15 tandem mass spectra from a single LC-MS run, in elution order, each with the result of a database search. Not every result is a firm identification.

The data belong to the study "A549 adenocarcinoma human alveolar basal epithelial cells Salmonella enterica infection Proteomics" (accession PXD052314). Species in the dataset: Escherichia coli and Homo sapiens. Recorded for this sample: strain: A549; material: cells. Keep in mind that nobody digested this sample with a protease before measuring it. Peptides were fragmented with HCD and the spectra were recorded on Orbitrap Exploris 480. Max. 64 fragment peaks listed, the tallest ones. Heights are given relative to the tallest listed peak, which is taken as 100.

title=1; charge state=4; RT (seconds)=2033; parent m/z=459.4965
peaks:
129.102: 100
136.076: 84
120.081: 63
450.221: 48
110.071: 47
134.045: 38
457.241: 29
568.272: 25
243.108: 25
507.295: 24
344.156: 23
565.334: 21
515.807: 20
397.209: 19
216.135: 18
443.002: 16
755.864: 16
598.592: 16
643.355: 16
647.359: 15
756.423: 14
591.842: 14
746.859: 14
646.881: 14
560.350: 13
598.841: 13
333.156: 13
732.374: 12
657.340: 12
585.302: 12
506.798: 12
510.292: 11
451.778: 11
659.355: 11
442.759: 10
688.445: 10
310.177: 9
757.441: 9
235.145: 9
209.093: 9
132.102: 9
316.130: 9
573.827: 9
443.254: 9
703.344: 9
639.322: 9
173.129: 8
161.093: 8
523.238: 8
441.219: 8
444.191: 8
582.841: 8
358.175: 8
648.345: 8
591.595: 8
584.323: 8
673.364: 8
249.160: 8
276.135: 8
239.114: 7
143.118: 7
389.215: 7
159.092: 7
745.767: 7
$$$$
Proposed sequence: ENEGIYVQDVKTGKVR
ID confidence: good
Could also be: none found
Formula: C79H131N23O27
Intensity explained: 20%
Backbone bonds with an ion: 6 of 15
Interpreted peaks: 136.08 is imm(Y) | 443.25 is y_8-NH3(2+) | 451.78 is y_8(2+) | 506.80 is y_9-H2O(2+) | 507.30 is y_9-NH3(2+) | 515.81 is y_9(2+) | 560.35 is y_5 | 565.33 is y_10(2+) | 646.88 is y_11(2+) | 688.45 is y_6

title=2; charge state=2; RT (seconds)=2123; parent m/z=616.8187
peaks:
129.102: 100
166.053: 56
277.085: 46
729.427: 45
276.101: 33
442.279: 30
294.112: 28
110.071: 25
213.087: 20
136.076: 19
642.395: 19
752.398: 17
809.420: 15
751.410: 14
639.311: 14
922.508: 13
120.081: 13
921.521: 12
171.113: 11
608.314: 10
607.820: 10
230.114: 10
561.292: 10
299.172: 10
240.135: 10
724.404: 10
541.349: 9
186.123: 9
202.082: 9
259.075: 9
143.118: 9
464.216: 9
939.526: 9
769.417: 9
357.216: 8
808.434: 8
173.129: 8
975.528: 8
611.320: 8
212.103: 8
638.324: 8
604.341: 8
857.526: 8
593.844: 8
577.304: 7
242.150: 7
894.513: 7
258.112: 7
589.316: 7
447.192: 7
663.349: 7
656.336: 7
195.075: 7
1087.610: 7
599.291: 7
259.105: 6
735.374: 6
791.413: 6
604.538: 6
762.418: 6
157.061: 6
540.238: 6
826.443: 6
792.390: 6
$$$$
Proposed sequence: QEGKNVIGLQM[Oxidation]
ID confidence: firm
Could also be: none found
Formula: C51H89N15O18S
Intensity explained: 42%
Backbone bonds with an ion: 6 of 10
Interpreted peaks: 166.05 is y_1 | 230.11 is a_2 | 258.11 is b_2 | 276.10 is y_2-H2O | 277.09 is y_2-NH3 | 294.11 is y_2 | 299.17 is internal GLQ | 447.19 is y_4-NH3 | 464.22 is y_4 | 540.24 is b_5-NH3 | 577.30 is y_5 | 607.82 is parent-H2O(2+) | 638.32 is b_6-H2O | 639.31 is b_6-NH3 | 656.34 is b_6 | 751.41 is b_7-H2O | 752.40 is b_7-NH3 | 769.42 is b_7 | 808.43 is b_8-H2O | 809.42 is b_8-NH3 | 826.44 is b_8 | 921.52 is b_9-H2O | 922.51 is b_9-NH3 | 939.53 is b_9 | 975.53 is y_9

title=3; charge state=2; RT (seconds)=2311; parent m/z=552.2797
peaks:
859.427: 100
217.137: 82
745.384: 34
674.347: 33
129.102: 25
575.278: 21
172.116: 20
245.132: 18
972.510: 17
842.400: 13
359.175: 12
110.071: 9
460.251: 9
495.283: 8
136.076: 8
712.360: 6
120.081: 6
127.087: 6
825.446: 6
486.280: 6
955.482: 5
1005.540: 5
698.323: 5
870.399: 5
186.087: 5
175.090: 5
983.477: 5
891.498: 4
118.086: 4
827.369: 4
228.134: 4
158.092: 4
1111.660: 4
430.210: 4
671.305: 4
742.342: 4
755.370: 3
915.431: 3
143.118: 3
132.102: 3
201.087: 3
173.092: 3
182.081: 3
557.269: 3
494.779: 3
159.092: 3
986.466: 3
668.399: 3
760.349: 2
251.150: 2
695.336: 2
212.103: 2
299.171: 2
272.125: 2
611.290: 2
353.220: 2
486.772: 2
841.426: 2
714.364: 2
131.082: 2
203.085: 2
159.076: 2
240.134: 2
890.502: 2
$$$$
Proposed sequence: MLNAVDRDAV
ID confidence: firm
Could also be: none found
Formula: C45H78N14O16S
Intensity explained: 65%
Backbone bonds with an ion: 8 of 9
Interpreted peaks: 118.09 is y_1 | 158.09 is internal NA-CO | 186.09 is internal NA | 217.14 is a_2 | 228.13 is internal LN | 245.13 is b_2 | 299.17 is internal LNA | 359.18 is b_3 | 430.21 is b_4 | 460.25 is y_4 | 557.27 is y_5-H2O | 575.28 is y_5 | 674.35 is y_6 | 745.38 is y_7 | 842.40 is y_8-NH3 | 859.43 is y_8 | 915.43 is b_8 | 955.48 is y_9-NH3 | 972.51 is y_9 | 986.47 is b_9

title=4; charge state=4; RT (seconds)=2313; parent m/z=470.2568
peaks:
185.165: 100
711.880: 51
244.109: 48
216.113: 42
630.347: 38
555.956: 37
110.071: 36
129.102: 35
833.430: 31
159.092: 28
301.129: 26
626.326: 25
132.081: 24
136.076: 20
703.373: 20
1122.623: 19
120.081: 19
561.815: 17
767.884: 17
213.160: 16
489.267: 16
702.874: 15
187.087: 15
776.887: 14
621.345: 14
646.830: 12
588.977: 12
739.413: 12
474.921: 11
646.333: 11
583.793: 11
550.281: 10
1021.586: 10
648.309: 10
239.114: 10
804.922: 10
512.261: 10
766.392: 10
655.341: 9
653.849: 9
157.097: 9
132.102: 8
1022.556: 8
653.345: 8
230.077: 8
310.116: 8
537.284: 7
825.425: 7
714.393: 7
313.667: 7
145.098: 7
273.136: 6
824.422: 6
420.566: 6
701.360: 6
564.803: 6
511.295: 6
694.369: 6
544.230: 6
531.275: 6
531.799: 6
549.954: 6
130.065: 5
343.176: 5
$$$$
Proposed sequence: IVGWYHTGPKLHKNDI
ID confidence: firm
Could also be: none found
Formula: C88H132N24O22
Intensity explained: 74%
Backbone bonds with an ion: 11 of 15
Interpreted peaks: 110.07 is imm(H) | 129.10 is internal VG-CO | 132.10 is y_1 | 136.08 is imm(Y) | 157.10 is internal VG | 159.09 is imm(W) | 185.17 is a_2 | 213.16 is b_2 | 216.11 is internal GW-CO | 230.08 is internal ND | 239.11 is internal HT | 244.11 is internal GW | 273.14 is internal YH-CO | 301.13 is internal YH | 313.67 is y_5(2+) | 343.18 is internal VGW | 420.57 is y_11(3+) | 474.92 is y_12(3+) | 489.27 is y_4 | 511.30 is y_9(2+) | 544.23 is internal GWYH | 555.96 is y_14(3+) | 561.82 is y_10(2+) | 588.98 is y_15(3+) | 621.35 is y_11-H2O(2+) | 626.33 is y_5 | 630.35 is y_11(2+) | 702.87 is y_12-H2O(2+) | 703.37 is y_12-NH3(2+) | 711.88 is y_12(2+) | 739.41 is y_6 | 804.92 is y_13(2+) | 824.42 is y_14-H2O(2+) | 833.43 is y_14(2+) | 1021.59 is y_9 | 1122.62 is y_10

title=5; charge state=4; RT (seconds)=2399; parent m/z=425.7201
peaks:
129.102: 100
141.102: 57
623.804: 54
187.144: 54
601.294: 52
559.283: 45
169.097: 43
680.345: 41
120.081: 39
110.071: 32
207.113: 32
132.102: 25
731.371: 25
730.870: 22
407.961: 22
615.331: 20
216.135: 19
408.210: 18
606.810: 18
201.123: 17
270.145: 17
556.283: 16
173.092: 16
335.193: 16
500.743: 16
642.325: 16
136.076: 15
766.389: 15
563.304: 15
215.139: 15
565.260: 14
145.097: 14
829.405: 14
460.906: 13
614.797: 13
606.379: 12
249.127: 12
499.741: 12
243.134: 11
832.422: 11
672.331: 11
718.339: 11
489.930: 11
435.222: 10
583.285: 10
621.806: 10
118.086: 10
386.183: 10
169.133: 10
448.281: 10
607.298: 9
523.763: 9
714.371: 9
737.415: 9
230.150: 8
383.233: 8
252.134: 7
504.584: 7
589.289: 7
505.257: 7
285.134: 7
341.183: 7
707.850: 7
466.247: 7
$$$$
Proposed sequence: APATLEADRGGKFHMV
ID confidence: firm
Could also be: none found
Formula: C74H118N22O22S
Intensity explained: 41%
Backbone bonds with an ion: 11 of 15
Interpreted peaks: 110.07 is imm(H) | 118.09 is y_1 | 120.08 is imm(F) | 141.10 is a_2 | 169.10 is b_2 | 249.13 is y_2 | 252.13 is internal PAT-H2O | 270.15 is internal PAT | 341.18 is b_4 | 386.18 is y_3 | 407.96 is y_15(4+) | 408.21 is y_15(4+) M+1 | 466.25 is y_8(2+) | 523.76 is y_9(2+) | 559.28 is y_10(2+) | 614.80 is y_11-H2O(2+) | 623.80 is y_11(2+) | 680.35 is y_12(2+) | 730.87 is y_13(2+) | 731.37 is y_13(2+) M+1 | 766.39 is y_14(2+)

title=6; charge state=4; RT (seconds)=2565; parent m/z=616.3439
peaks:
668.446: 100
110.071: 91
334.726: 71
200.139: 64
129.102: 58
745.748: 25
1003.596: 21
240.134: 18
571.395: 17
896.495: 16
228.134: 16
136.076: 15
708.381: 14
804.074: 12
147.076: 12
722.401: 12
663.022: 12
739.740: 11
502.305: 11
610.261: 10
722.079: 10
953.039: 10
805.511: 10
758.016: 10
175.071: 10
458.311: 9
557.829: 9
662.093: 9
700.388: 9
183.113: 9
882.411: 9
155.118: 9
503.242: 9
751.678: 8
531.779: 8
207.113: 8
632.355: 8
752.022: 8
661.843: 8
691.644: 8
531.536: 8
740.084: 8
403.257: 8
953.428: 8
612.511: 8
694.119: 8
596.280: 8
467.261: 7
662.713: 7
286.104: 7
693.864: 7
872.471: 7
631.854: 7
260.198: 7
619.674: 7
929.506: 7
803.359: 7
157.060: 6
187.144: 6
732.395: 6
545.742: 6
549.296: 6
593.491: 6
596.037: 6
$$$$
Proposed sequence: NIAGTTLSSKLLTHHKDHFTKL
ID confidence: tentative
Could also be: none found
Interpreted peaks: 110.07 is imm(H) | 200.14 is a_2 | 228.13 is b_2 | 260.20 is y_2 | 722.08 is y_19(3+) | 745.75 is y_20(3+) | 896.50 is y_15(2+) | 953.04 is y_16(2+)

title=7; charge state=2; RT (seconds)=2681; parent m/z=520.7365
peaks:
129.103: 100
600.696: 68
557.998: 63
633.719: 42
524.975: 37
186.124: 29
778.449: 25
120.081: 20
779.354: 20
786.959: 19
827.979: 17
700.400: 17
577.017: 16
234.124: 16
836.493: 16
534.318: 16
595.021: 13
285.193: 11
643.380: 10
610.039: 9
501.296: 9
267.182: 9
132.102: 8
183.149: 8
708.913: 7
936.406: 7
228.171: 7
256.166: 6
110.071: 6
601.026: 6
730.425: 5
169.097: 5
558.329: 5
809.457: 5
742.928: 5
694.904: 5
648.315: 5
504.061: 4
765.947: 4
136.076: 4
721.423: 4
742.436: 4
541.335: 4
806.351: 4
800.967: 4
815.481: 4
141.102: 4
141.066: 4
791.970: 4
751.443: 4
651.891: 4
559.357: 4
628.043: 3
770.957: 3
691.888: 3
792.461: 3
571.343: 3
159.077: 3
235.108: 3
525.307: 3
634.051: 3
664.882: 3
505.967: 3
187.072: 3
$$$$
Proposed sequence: NFMRQECL
ID confidence: good
Could also be: none found
Formula: C43H69N13O13S2
Intensity explained: 9%
Backbone bonds with an ion: 4 of 7
Interpreted peaks: 120.08 is imm(F) | 132.10 is y_1 | 234.12 is a_2 | 235.11 is y_2 | 648.32 is y_5 | 779.35 is y_6

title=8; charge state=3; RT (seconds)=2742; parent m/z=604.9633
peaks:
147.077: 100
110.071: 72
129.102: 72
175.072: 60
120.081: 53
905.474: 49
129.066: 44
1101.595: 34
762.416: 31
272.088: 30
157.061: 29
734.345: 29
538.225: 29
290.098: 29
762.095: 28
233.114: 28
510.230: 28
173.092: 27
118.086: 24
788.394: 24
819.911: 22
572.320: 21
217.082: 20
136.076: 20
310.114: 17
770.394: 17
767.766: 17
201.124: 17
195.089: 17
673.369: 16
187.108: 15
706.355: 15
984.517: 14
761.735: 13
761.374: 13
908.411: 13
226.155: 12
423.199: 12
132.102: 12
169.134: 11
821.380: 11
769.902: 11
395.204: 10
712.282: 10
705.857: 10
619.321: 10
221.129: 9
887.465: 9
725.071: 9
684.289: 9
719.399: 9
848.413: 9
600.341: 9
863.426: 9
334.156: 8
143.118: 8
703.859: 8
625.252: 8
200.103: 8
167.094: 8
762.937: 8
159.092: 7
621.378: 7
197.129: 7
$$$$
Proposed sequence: SSDLDGHPVPKQAFTDV
ID confidence: firm
Could also be: none found
Formula: C79H121N21O28
Intensity explained: 55%
Backbone bonds with an ion: 8 of 16
Interpreted peaks: 110.07 is imm(H) | 118.09 is y_1 | 120.08 is imm(F) | 147.08 is a_2 | 157.06 is b_2-H2O | 167.09 is internal GH-CO | 169.13 is internal PV-CO | 175.07 is b_2 | 195.09 is internal GH | 197.13 is internal PV | 200.10 is internal QA | 217.08 is internal TD | 226.16 is internal PK | 233.11 is y_2 | 272.09 is b_3-H2O | 290.10 is b_3 | 310.11 is internal DGH | 423.20 is internal LDGH | 572.32 is internal PKQAF | 673.37 is internal PKQAFT | 705.86 is y_13(2+) | 706.36 is y_13(2+) M+1 | 819.91 is y_15(2+) | 863.43 is y_16(2+) | 887.47 is y_8-H2O | 905.47 is y_8 | 908.41 is b_9 | 1101.60 is y_10

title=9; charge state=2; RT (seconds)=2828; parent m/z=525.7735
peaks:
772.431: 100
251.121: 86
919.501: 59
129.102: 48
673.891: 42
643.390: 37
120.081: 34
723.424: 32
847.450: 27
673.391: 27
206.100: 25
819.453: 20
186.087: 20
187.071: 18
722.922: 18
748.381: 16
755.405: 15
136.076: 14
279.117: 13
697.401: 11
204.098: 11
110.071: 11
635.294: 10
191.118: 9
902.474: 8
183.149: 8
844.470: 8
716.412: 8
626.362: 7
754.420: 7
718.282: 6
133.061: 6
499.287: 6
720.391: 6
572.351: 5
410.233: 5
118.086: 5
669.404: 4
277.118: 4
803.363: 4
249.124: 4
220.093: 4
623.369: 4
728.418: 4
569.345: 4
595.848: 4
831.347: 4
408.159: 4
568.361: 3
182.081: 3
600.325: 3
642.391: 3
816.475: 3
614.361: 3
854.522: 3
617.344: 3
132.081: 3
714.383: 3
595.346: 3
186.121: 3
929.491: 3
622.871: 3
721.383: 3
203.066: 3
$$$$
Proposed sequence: MFEARLVQG
ID confidence: firm
Could also be: none found
Formula: C46H75N13O13S
Intensity explained: 58%
Backbone bonds with an ion: 7 of 8
Interpreted peaks: 120.08 is imm(F) | 186.09 is y_2-H2O | 187.07 is y_2-NH3 | 204.10 is y_2 | 249.12 is internal FE-CO | 251.12 is a_2 | 277.12 is internal FE | 279.12 is b_2 | 408.16 is b_3 | 572.35 is y_5 | 626.36 is y_6-NH3 | 635.29 is b_5 | 643.39 is y_6 | 720.39 is a_6 | 748.38 is b_6 | 754.42 is y_7-H2O | 755.41 is y_7-NH3 | 772.43 is y_7 | 819.45 is a_7 | 847.45 is b_7 | 902.47 is y_8-NH3 | 919.50 is y_8

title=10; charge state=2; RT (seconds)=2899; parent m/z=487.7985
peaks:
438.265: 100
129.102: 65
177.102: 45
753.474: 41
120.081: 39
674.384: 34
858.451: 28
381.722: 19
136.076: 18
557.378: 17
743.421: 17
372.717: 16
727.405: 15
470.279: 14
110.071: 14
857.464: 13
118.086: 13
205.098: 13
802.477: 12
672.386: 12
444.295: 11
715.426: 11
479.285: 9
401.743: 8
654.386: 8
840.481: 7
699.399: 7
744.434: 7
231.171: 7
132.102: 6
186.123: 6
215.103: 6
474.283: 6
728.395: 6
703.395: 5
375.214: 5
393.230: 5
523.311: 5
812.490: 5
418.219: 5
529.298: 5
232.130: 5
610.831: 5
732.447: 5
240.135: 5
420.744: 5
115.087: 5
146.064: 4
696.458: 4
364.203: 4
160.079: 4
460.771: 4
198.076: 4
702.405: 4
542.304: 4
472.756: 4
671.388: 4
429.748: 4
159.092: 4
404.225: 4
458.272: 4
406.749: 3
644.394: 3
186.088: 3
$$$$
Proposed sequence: GFGRIGRLV
ID confidence: tentative
Could also be: GFGRIGRIV (tentative)
These differ only by I and L, which have the same mass.
Interpreted peaks for the leading candidate: 118.09 is y_1 | 120.08 is imm(F) | 177.10 is a_2 | 205.10 is b_2 | 231.17 is y_2 | 364.20 is b_7-NH3(2+) | 372.72 is b_7(2+) | 418.22 is b_4 | 420.74 is b_8-NH3(2+) | 444.30 is y_4 | 479.29 is parent-NH3(2+) | 557.38 is y_5 | 696.46 is y_6-NH3 | 727.41 is b_7-NH3 | 744.43 is b_7 | 753.47 is y_7-NH3 | 840.48 is b_8-NH3
Probable second peptide in the scan: AFRVPTANV (2+), giving 232.13 is y_2 | 375.21 is b_3 | 474.28 is b_4 | 672.39 is b_6 | 743.42 is b_7 | 857.46 is b_8

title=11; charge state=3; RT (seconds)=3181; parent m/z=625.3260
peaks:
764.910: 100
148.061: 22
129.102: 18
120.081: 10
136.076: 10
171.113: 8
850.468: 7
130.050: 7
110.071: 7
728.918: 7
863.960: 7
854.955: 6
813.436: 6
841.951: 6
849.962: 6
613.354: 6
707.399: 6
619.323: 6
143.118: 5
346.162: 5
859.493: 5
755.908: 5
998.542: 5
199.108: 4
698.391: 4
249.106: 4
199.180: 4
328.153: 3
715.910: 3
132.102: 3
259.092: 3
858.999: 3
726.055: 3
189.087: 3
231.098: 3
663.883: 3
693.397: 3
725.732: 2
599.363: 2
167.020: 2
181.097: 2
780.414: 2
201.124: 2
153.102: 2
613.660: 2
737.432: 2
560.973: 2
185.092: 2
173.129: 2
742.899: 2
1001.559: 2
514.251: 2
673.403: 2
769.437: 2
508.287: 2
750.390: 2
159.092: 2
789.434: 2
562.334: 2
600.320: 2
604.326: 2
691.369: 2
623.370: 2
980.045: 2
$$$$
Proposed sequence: FEELRRLAPITSDPTE
ID confidence: firm
Could also be: none found
Formula: C82H132N22O28
Intensity explained: 63%
Backbone bonds with an ion: 8 of 15
Interpreted peaks: 120.08 is imm(F) | 130.05 is y_1-H2O | 148.06 is y_1 | 171.11 is internal PT-CO | 181.10 is internal PT-H2O | 189.09 is internal TS | 199.11 is internal PT | 231.10 is y_2-H2O | 249.11 is y_2 | 259.09 is internal EE | 328.15 is y_3-H2O | 346.16 is y_3 | 508.29 is b_8(2+) | 514.25 is internal PITSD | 600.32 is y_11(2+) | 613.35 is b_10(2+) | 619.32 is parent-H2O(3+) | 663.88 is b_11(2+) | 698.39 is b_12-H2O(2+) | 707.40 is b_12(2+) | 755.91 is b_13-H2O(2+) | 764.91 is b_13(2+) | 813.44 is b_14(2+) | 854.96 is b_15-H2O(2+) | 863.96 is b_15(2+) | 998.54 is b_8-NH3

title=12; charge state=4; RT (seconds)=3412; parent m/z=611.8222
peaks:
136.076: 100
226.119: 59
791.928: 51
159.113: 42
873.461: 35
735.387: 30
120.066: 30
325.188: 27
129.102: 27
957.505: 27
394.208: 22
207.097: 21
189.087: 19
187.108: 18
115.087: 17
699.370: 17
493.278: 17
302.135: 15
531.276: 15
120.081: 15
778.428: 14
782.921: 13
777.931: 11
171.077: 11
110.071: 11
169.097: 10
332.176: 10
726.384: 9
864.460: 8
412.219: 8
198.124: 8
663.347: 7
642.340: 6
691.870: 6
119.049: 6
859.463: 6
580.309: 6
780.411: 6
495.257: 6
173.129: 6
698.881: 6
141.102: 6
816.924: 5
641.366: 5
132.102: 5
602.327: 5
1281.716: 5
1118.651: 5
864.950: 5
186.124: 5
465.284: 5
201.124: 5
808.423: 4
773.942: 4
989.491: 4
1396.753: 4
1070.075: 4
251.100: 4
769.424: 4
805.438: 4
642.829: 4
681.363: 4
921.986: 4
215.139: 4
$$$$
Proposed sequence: SVDYGKKSKLEFSIYPAPQVST
ID confidence: firm
Could also be: none found
Formula: C112H174N26O35
Intensity explained: 74%
Backbone bonds with an ion: 10 of 21
Interpreted peaks: 120.07 is y_1 | 120.08 is imm(F) | 136.08 is imm(Y) | 159.11 is a_2 | 169.10 is b_2-H2O | 173.13 is internal SI-CO | 186.12 is internal GK | 187.11 is b_2 | 189.09 is y_2-H2O | 198.12 is internal PQ-CO | 201.12 is internal SI | 207.10 is y_2 | 226.12 is internal PQ | 302.14 is b_3 | 325.19 is internal PQV | 394.21 is internal PAPQ | 412.22 is internal PQVS | 493.28 is internal PAPQV | 531.28 is y_5 | 580.31 is internal PAPQVS | 681.36 is y_7-H2O | 691.87 is b_12(2+) | 699.37 is y_7 | 726.38 is b_13-H2O(2+) | 735.39 is b_13(2+) | 782.92 is b_14-H2O(2+) | 791.93 is b_14(2+) | 864.46 is b_15-H2O(2+) | 864.95 is b_15-NH3(2+) | 873.46 is b_15(2+) | 921.99 is b_16(2+) | 957.51 is b_17(2+)

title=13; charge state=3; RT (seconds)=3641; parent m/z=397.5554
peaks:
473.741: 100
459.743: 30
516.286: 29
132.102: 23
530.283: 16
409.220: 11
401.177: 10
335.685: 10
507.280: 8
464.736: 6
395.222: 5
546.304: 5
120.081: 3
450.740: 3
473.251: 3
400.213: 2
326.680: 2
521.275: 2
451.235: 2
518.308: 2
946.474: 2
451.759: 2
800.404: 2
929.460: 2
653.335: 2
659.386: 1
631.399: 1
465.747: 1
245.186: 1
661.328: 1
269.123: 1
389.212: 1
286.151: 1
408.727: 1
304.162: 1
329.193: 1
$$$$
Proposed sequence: ERDIRFELL
ID confidence: firm
Could also be: none found
Formula: C53H87N15O16
Intensity explained: 68%
Backbone bonds with an ion: 6 of 8
Interpreted peaks: 120.08 is imm(F) | 132.10 is y_1 | 245.19 is y_2 | 269.12 is b_2-NH3 | 286.15 is b_2 | 326.68 is b_5-H2O(2+) | 335.69 is b_5(2+) | 400.21 is b_6-H2O(2+) | 401.18 is b_3 | 409.22 is b_6(2+) | 464.74 is b_7-H2O(2+) | 473.74 is b_7(2+) | 521.28 is b_8-H2O(2+) | 530.28 is b_8(2+) | 546.30 is internal IRFE | 653.34 is b_5-NH3 | 659.39 is y_5-H2O | 800.40 is b_6-NH3 | 946.47 is b_7

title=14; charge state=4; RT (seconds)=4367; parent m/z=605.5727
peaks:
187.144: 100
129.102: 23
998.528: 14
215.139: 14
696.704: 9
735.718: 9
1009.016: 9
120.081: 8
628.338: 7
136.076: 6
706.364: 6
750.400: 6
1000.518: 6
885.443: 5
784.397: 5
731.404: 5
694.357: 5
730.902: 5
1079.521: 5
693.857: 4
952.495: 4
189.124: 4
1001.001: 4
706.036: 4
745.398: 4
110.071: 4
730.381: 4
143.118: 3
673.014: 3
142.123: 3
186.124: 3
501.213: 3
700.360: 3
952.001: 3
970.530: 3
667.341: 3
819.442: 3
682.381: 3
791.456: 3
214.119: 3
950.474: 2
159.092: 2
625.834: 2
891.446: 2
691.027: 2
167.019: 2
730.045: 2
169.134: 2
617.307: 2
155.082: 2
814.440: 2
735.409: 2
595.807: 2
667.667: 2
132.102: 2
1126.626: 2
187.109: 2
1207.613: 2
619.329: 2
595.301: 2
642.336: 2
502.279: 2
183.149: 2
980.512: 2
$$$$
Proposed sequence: TIGPASRSVETLKEMIKSGMNVA
ID confidence: good
Could also be: none found
Formula: C102H179N29O34S2
Intensity explained: 49%
Backbone bonds with an ion: 8 of 22
Interpreted peaks: 155.08 is internal GP | 186.12 is internal NV-CO | 187.11 is internal SV | 187.14 is a_2 | 189.12 is y_2 | 214.12 is internal NV | 215.14 is b_2 | 595.30 is y_11-H2O(2+) | 595.81 is y_11-NH3(2+) | 706.36 is y_7 | 735.41 is b_14(2+) | 735.72 is y_21(3+) | 819.44 is y_8 | 950.47 is y_9 | 970.53 is a_10 | 980.51 is b_10-H2O | 998.53 is b_10 | 1079.52 is y_10 | 1207.61 is y_11

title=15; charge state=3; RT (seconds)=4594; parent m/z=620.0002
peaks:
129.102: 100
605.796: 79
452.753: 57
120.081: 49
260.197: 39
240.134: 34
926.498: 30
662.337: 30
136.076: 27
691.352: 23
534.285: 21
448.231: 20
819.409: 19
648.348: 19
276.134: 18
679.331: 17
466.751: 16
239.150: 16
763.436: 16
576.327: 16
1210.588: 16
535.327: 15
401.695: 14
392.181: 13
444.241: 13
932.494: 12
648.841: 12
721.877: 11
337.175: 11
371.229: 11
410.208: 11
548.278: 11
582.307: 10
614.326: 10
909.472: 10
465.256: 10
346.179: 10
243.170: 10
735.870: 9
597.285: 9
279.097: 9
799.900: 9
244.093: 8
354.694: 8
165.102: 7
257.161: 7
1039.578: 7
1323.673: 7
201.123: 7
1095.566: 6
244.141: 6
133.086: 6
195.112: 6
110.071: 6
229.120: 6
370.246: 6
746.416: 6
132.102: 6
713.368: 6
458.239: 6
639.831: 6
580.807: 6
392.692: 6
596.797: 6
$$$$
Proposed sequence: SRGFKDQIYDIFQKL
ID confidence: firm
Could also be: none found
Formula: C86H132N22O24
Intensity explained: 64%
Backbone bonds with an ion: 12 of 14
Interpreted peaks: 120.08 is imm(F) | 132.10 is y_1 | 136.08 is imm(Y) | 201.12 is internal DI-CO | 229.12 is internal DI | 243.17 is y_2-NH3 | 244.09 is internal DQ | 244.14 is b_2 | 257.16 is internal QK | 260.20 is y_2 | 276.13 is internal FQ | 279.10 is internal YD | 337.18 is b_6-H2O(2+) | 346.18 is b_6(2+) | 370.25 is y_3-H2O | 371.23 is y_3-NH3 | 392.18 is internal IYD | 401.70 is b_7-NH3(2+) | 410.21 is b_7(2+) | 448.23 is b_4 | 458.24 is b_8-NH3(2+) | 466.75 is b_8(2+) | 535.33 is y_4 | 548.28 is b_9(2+) | 576.33 is b_5 | 596.80 is b_10-H2O(2+) | 597.29 is b_10-NH3(2+) | 605.80 is b_10(2+) | 614.33 is parent-NH3(3+) | 662.34 is b_11(2+) | 691.35 is b_6 | 735.87 is b_12(2+) | 746.42 is y_6-NH3 | 763.44 is y_6 | 799.90 is b_13(2+) | 819.41 is b_7 | 909.47 is y_7-NH3 | 926.50 is y_7 | 932.49 is b_8 | 1039.58 is y_8 | 1095.57 is b_9 | 1210.59 is b_10 | 1323.67 is b_11